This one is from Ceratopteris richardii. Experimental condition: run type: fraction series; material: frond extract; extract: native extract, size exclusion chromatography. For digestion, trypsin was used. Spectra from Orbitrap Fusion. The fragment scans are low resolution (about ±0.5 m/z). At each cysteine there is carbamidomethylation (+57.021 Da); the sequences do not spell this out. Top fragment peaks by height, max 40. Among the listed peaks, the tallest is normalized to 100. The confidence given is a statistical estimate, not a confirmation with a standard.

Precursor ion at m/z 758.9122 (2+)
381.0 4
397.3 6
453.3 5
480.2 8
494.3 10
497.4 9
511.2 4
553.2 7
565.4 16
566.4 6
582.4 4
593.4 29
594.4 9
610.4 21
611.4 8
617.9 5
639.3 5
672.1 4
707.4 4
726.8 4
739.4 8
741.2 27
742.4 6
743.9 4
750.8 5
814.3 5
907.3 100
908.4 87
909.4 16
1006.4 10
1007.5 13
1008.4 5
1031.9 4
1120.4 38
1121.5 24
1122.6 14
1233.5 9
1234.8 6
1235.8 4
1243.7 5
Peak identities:
m/z 553.2: y5
m/z 739.4: y6
m/z 907.3: y8
m/z 1006.4: y9
m/z 1120.4: y10
m/z 1233.5: y11
m/z 397.3: b4
m/z 511.2: b5
m/z 610.4: b6
m/z 707.4: b7
m/z 494.3: b5-NH3
m/z 593.4: b6-NH3
m/z 582.4: a6
m/z 594.4: b6-NH3 iso1
m/z 611.4: b6 iso1
m/z 1121.5: y10 iso1
Proposed peptide: IGILNVPAWYDAGK
Certainty: 99%
Formula: C72H109N17O19; Intensity explained: 52%; Cleavages seen: 7 of 13; Protein's organism: Ceratopteris richardii